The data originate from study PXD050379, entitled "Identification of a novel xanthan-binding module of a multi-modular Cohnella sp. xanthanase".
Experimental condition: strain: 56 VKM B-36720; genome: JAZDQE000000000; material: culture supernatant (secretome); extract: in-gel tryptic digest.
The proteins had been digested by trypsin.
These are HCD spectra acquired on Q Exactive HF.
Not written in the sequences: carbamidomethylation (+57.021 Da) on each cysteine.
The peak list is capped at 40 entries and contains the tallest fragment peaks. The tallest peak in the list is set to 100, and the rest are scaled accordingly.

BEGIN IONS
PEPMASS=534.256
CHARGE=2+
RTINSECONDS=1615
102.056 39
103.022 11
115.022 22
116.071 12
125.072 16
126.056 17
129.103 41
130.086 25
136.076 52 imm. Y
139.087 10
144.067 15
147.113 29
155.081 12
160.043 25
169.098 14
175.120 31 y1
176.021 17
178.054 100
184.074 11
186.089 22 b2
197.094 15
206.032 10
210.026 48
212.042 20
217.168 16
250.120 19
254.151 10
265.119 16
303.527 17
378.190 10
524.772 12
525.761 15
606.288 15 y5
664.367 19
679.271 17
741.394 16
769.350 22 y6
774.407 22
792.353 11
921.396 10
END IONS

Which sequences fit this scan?
ANIYTDSQR
Posterior probability: 0.90
Could also be: n/a

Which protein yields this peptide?
catalase (DFP98_13060, A0A3D9IFL3, Cohnella phaseoli), residues 347 to 355.

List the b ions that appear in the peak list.
b2.

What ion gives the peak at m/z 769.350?
The peak at m/z 769.350 comes from y6, that is, the last 6 residues (YTDSQR), charge 1+.

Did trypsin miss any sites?
There are none.